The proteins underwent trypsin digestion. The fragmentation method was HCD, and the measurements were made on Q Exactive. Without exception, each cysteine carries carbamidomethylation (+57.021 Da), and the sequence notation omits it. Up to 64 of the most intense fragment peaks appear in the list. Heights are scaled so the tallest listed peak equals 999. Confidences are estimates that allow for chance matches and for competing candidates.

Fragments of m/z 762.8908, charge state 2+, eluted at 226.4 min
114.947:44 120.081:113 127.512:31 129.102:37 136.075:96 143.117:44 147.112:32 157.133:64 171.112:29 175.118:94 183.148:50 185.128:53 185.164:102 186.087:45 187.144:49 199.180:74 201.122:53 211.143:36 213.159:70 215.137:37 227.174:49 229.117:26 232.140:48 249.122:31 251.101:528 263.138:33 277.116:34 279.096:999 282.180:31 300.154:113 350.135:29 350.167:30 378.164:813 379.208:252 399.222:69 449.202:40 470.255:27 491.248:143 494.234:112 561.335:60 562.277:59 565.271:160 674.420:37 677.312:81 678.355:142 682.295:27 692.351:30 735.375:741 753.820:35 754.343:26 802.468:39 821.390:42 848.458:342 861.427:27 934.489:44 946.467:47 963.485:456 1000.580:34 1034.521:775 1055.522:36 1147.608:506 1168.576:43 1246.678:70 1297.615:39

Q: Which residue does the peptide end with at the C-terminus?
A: R = arginine.

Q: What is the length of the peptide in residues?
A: 14 amino acid residues.

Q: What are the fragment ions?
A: 175.118 (y1), 232.140 (y2), 379.208 (y3), 494.234 (y4), 565.271 (y5), 678.355 (y6), 735.375 (y7), 848.458 (y8), 963.485 (y9), 1034.521 (y10), 1147.608 (y11), 1246.678 (y12), 279.096 (b2), 378.164 (b3), 491.248 (b4), 677.312 (b6), 946.467 (y9-NH3), 251.101 (a2), 350.167 (a3), 143.117 (internal-IG-CO), 157.133 (internal-IA-CO), 171.112 (internal-IG), 185.128 (internal-IA), 185.164 (internal-VI-CO), 201.122 (internal-DI-CO), 213.159 (internal-VI), 229.117 (internal-DI), 263.138 (internal-YV), 300.154 (internal-IAD), 399.222 (internal-VIAD), 120.081 (imm(F)), 136.075 (imm(Y))

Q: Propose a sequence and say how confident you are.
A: DYVIADIGLADFGR
Posterior probability: 90%

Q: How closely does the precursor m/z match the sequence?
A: Calculated m/z: 762.8883; error: +3.3 ppm.